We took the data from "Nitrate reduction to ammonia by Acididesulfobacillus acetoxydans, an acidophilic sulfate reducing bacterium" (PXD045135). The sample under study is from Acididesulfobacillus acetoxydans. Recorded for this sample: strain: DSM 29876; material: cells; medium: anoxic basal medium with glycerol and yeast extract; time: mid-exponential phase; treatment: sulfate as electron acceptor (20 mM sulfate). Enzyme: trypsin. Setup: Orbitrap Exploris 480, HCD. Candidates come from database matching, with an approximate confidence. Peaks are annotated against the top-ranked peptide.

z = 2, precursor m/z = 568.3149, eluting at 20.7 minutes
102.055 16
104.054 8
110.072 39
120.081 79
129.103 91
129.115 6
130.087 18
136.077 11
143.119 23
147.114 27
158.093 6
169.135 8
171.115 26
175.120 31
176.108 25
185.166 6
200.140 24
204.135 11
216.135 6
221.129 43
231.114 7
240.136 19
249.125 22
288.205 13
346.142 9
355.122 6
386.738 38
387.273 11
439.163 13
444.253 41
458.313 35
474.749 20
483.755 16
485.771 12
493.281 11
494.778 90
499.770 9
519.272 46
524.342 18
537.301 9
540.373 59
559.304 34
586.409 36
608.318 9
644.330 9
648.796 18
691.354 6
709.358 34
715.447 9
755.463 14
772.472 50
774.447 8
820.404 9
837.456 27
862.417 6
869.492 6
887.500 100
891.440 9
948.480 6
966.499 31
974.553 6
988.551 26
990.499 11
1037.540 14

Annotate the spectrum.
- 175.120: y1 +R
- 288.205: y2 +L
- 387.273: y3 +V
- 458.313: y4 +A
- 586.409: y5 +K
- 715.447: y6 +E
- 772.472: y7 +G
- 386.738: y7 2+
- 887.500: y8 +D
- 444.253: y8 2+
- 988.551: y9 +T
- 494.778: y9 2+
- 249.125: b2 +FT
- 158.093: y1-NH3
- 869.492: y8-H2O
- 485.771: y9-H2O 2+
- 231.114: b2-H2O
- 346.142: b3-H2O
- 221.129: a2
- 559.304: precursor-H2O 2+
- 143.119: internal-AV-CO
- 171.115: internal-AV
- 200.140: internal-KA
- 102.055: immonium E
- 120.081: immonium F
- 129.115: immonium R

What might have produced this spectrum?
{"FTDGEKAVLR": 0.99}

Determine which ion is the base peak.
Identity of m/z 887.500: y8 - the last 8 residues (DGEKAVLR), charge 1+.

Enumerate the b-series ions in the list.
b2.

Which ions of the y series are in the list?
y1, y2, y3, y4, y5, y6, y7, y8 and y9.

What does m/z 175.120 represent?
The peak at m/z 175.120 is assigned to y1, which represents the last residue (R), charge 1+.